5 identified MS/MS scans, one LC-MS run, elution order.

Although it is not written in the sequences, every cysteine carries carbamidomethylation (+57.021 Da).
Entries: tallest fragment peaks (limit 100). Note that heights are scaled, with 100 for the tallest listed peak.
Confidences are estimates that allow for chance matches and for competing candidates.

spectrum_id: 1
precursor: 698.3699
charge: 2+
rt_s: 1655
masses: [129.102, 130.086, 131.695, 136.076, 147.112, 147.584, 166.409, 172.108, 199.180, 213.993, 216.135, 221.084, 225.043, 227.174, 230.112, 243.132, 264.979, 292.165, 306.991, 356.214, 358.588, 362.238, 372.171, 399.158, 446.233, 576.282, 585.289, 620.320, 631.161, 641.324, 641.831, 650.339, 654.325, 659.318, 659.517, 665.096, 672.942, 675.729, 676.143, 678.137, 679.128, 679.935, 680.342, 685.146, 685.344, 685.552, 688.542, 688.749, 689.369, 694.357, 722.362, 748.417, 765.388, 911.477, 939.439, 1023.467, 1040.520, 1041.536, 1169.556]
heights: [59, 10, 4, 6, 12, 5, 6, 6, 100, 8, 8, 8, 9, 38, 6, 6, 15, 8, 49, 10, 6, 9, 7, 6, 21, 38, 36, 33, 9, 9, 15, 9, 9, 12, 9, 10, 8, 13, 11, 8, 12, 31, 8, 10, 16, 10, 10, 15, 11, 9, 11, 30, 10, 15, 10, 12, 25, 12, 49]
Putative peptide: LLEQ[Deamidated]YKEESKK - confident, 99%
Labelled peaks:
- y1-H2O+, 129.102
- y1-NH3+, 130.086
- Y immonium, 136.076
- y1+, 147.112
- a2+, 199.180
- internal SK, 216.135
- b2+, 227.174
- internal LE, 243.132
- internal YK, 292.165
- b3+, 356.214
- y3+, 362.238
- y9-H2O++, 576.282
- y9++, 585.289
- y5+, 620.320
- y10++, 641.831
- prec-H2O++, 689.369
- y6+, 748.417
- y7+, 911.477
- y8+, 1040.520
- y9+, 1169.556

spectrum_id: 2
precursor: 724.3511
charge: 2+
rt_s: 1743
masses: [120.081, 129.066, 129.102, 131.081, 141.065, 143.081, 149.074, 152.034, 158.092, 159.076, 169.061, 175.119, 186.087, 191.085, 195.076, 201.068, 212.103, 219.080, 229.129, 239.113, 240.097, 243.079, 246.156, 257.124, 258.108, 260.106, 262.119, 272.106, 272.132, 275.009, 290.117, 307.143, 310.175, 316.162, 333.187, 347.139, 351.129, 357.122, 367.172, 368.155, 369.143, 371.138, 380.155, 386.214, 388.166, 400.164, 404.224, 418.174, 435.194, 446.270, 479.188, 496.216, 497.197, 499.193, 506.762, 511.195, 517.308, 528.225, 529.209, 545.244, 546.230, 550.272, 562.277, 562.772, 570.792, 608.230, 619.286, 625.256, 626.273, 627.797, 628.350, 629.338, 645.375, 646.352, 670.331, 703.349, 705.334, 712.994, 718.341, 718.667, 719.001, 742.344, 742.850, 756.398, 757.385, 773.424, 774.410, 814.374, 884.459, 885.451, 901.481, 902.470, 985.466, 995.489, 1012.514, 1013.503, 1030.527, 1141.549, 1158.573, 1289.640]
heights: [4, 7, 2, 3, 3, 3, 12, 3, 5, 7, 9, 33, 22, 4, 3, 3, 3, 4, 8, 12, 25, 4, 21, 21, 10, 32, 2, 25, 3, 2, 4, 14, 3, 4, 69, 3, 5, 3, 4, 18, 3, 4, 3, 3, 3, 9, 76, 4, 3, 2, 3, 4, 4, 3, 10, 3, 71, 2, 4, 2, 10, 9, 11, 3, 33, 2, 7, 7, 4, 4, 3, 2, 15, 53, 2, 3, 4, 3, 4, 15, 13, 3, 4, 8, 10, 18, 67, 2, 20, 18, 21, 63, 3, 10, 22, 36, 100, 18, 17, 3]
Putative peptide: ASMQQQQQ[Deamidated]LASAR - probable, 90%; else ASMQQQQ[Deamidated]QLASAR - unlikely, 10%
The doubt is over which residue is modified.
Labelled peaks, taking the likeliest candidate:
- a2+, 131.081
- b2-H2O+, 141.065
- y1-NH3+, 158.092
- b2+, 159.076
- y1+, 175.119
- internal SM-CO, 191.085
- internal SM-H2O, 201.068
- internal SM, 219.080
- y2-NH3+, 229.129
- y2+, 246.156
- internal QQ, 257.124
- internal QQ[Deamidated], 258.108
- internal MQ, 260.106
- a3+, 262.119
- b3-H2O+, 272.106
- b3+, 290.117
- y3-NH3+, 316.162
- y3+, 333.187
- internal SMQ, 347.139
- y4-H2O+, 386.214
- internal MQQ, 388.166
- b4-H2O+, 400.164
- y4+, 404.224
- b4+, 418.174
- y9-H2O++, 506.762
- y5+, 517.308
- b5-H2O+, 528.225
- b5-NH3+, 529.209
- b5+, 546.230
- y10-H2O++, 570.792
- y6+, 646.352
- y7-H2O+, 756.398
- y7-NH3+, 757.385
- y7+, 774.410
- y8-H2O+, 884.459
- y8+, 902.470
- y9-H2O+, 1012.514
- y9-NH3+, 1013.503
- y9+, 1030.527
- y10-NH3+, 1141.549

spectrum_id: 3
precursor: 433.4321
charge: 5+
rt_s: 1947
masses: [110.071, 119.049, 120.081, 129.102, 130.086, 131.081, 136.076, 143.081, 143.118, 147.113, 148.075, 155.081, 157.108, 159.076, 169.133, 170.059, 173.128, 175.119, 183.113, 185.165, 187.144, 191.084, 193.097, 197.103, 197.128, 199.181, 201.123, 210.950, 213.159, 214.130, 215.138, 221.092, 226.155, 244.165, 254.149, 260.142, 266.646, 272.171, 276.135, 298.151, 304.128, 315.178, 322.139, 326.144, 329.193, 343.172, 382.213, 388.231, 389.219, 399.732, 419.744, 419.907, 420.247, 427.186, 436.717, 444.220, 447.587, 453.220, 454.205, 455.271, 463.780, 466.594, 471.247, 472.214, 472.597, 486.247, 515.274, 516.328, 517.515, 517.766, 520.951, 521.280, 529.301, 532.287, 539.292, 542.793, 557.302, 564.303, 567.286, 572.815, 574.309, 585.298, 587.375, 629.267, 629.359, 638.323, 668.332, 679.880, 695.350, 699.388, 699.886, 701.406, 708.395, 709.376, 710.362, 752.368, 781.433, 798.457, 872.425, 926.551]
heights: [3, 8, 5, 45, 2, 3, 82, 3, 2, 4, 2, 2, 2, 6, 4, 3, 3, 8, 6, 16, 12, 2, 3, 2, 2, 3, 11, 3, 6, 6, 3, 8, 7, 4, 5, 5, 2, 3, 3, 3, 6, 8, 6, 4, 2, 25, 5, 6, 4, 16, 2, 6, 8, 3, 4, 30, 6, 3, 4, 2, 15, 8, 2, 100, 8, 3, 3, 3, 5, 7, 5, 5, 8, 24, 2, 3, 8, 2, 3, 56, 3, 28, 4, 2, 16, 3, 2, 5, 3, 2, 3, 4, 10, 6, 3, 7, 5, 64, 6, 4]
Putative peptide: RGEEIYGTISMKPNAKNVR - confident, 99%
Labelled peaks:
- internal GT-CO, 131.081
- Y immonium, 136.076
- y1-H2O+, 157.108
- internal GT, 159.076
- internal IS-CO, 173.128
- y1+, 175.119
- internal IS-H2O, 183.113
- internal TI-CO, 187.144
- internal YG-CO, 193.097
- b2-NH3+, 197.103
- internal TI-H2O, 197.128
- internal IS, 201.123
- b2+, 214.130
- internal TI, 215.138
- internal YG, 221.092
- internal KP, 226.155
- internal MK, 260.142
- internal YGT-H2O, 304.128
- a3+, 315.178
- internal YGT, 322.139
- b3-NH3+, 326.144
- b3+, 343.172
- y10+++, 382.213
- y3+, 388.231
- y7++, 399.732
- y11+++, 419.907
- a4+, 444.220
- b4-H2O+, 454.205
- y8-NH3++, 455.271
- y8++, 463.780
- b4+, 472.214
- y13+++, 472.597
- y4+, 516.328
- y9++, 529.301
- a5+, 557.302
- y10-NH3++, 564.303
- b5-H2O+, 567.286
- y10++, 572.815
- b5+, 585.298
- y11++, 629.359
- y12++, 679.880
- y13-H2O++, 699.388
- y13-H2O++ isotope, 699.886
- y6+, 701.406
- y13++, 708.395
- y7-NH3+, 781.433
- y7+, 798.457
- y8+, 926.551

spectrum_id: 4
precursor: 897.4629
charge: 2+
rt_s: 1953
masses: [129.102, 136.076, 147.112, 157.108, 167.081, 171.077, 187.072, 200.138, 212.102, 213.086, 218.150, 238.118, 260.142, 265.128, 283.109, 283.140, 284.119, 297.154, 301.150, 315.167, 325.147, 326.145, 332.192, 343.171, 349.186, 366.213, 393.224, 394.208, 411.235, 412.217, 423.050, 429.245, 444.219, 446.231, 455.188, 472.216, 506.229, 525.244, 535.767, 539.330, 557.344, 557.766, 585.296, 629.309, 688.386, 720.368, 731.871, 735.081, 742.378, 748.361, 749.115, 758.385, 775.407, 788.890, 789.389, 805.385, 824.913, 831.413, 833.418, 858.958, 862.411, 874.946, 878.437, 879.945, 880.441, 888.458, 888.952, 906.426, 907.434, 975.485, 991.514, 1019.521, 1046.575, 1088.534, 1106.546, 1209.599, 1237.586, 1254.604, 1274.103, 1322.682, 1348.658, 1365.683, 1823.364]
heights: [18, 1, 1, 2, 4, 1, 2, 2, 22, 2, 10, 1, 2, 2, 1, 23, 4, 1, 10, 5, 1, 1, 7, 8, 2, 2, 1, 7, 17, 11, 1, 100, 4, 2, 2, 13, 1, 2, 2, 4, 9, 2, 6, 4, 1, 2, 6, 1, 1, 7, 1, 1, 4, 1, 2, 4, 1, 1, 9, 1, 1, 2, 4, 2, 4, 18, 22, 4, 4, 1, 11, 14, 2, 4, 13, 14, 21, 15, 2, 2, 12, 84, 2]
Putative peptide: RGEEIYGTISMKPNAK - confident, 99%
Labelled peaks:
- y1-H2O+, 129.102
- Y immonium, 136.076
- y1+, 147.112
- internal GE, 187.072
- y2-H2O+, 200.138
- internal PN, 212.102
- y2+, 218.150
- internal MK, 260.142
- internal PNA, 283.140
- y3-NH3+, 315.167
- b3-NH3+, 326.145
- y3+, 332.192
- b3+, 343.171
- y4-H2O+, 411.235
- y4-NH3+, 412.217
- y4+, 429.245
- a4+, 444.219
- b4-NH3+, 455.188
- b4+, 472.216
- y5+, 557.344
- b5+, 585.296
- y6+, 688.386
- a6+, 720.368
- b13++, 731.871
- b6+, 748.361
- y7-NH3+, 758.385
- y7+, 775.407
- b14++, 788.890
- b14++ isotope, 789.389
- b7+, 805.385
- a8+, 878.437
- prec-H2O++, 888.458
- prec-NH3++, 888.952
- b8+, 906.426
- b8+ isotope, 907.434
- a9+, 991.514
- b9+, 1019.521
- y10+, 1046.575
- b10-H2O+, 1088.534
- b10+, 1106.546
- a11+, 1209.599
- b11+, 1237.586
- b12-NH3+, 1348.658
- b12+, 1365.683

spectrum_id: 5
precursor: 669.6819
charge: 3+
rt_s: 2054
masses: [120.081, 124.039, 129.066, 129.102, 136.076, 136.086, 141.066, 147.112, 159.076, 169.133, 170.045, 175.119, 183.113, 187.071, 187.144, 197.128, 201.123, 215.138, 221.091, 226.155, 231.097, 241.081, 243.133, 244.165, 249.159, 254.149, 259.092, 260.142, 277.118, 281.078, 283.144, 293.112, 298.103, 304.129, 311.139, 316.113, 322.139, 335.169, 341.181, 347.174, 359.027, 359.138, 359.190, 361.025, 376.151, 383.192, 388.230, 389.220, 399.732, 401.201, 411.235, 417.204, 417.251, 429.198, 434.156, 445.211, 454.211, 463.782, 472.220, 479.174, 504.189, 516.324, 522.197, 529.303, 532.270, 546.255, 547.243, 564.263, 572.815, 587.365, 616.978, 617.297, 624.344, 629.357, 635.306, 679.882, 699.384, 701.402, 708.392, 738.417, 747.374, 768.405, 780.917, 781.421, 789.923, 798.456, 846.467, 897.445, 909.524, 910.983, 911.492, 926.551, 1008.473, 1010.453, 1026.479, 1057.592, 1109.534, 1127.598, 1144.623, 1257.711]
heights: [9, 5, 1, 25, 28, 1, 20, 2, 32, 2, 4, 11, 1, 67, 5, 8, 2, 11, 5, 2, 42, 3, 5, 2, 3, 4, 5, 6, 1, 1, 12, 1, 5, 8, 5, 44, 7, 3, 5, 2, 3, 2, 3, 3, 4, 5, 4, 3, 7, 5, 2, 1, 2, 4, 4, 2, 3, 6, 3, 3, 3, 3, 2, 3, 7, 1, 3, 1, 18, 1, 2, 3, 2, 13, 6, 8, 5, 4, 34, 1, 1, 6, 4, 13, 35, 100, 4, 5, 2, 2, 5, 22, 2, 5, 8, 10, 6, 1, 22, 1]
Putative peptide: GEEIYGTISMKPNAKNVR - confident, 99%
Labelled peaks:
- Y immonium, 136.076
- a2+, 159.076
- y1+, 175.119
- internal IS-H2O, 183.113
- b2+, 187.071
- internal TI-CO, 187.144
- internal TI-H2O, 197.128
- internal IS, 201.123
- internal TI, 215.138
- internal YG, 221.091
- internal KP, 226.155
- internal EE-CO, 231.097
- internal EE-H2O, 241.081
- internal EI, 243.133
- internal EE, 259.092
- internal MK, 260.142
- b3-H2O+, 298.103
- internal YGT-H2O, 304.129
- b3+, 316.113
- internal YGT, 322.139
- internal SMK, 347.174
- internal GTIS, 359.190
- y3+, 388.230
- y7++, 399.732
- a4+, 401.201
- internal KPNA, 411.235
- b4+, 429.198
- y8++, 463.782
- y4+, 516.324
- y9++, 529.303
- y10++, 572.815
- y5+, 587.365
- internal PNAKNV, 624.344
- y11++, 629.357
- y12++, 679.882
- y13-H2O++, 699.384
- y6+, 701.402
- y13++, 708.392
- y14-H2O++, 780.917
- y14++, 789.923
- y7+, 798.456
- y15++, 846.467
- y8-NH3+, 909.524
- y16++, 910.983
- y8+, 926.551
- y9+, 1057.592
- y10-NH3+, 1127.598
- y10+, 1144.623
- y11+, 1257.711

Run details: The sample analysed here came from Homo sapiens. Protease used: trypsin. Fragmentation by HCD.